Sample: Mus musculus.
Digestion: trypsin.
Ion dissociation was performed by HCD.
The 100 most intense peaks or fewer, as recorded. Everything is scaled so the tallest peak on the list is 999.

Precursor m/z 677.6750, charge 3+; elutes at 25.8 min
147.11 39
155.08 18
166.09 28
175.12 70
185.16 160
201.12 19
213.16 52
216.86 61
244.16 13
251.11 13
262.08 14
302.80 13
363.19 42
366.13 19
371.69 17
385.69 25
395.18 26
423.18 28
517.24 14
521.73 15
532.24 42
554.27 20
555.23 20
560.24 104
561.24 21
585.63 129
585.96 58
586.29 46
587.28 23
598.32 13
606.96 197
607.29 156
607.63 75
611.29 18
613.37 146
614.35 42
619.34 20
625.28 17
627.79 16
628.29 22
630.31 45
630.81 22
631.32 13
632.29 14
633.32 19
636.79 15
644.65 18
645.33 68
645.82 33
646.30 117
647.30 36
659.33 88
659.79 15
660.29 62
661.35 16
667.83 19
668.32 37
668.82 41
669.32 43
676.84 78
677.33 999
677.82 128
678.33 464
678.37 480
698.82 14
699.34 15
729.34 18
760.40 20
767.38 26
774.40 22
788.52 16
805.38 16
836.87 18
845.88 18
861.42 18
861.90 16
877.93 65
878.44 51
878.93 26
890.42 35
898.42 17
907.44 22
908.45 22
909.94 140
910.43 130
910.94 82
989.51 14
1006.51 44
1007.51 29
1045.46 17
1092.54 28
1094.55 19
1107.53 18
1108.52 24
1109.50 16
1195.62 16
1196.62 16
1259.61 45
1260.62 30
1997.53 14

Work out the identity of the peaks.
[(147.11, "y1"), (185.16, "a2"), (213.16, "b2"), (363.19, "y3"), (423.18, "internal PGMH"), (560.24, "internal PGMHH"), (561.24, "internal PGMHH M+1"), (598.32, "y11-64^2"), (606.96, "y16^3"), (607.29, "y16^3 M+1"), (607.63, "y16^3 M+2"), (628.29, "y6-18"), (630.31, "y11^2"), (630.81, "y11^2 M+1"), (631.32, "y11^2 M+2"), (644.65, "y17^3"), (646.30, "y6"), (647.30, "y6 M+1"), (767.38, "y13^2"), (774.40, "y7"), (861.42, "y15^2"), (877.93, "y16-64^2"), (878.44, "y16-64^2 M+1"), (878.93, "y16-64^2 M+2"), (909.94, "y16^2"), (910.43, "y16^2 M+1"), (910.94, "y16^2 M+2"), (1195.62, "y11-64"), (1259.61, "y11"), (1260.62, "y11 M+1")]

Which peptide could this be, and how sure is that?
VLPGMHHPIQM[Oxidation]KPADSEK
Chance of being right: 99%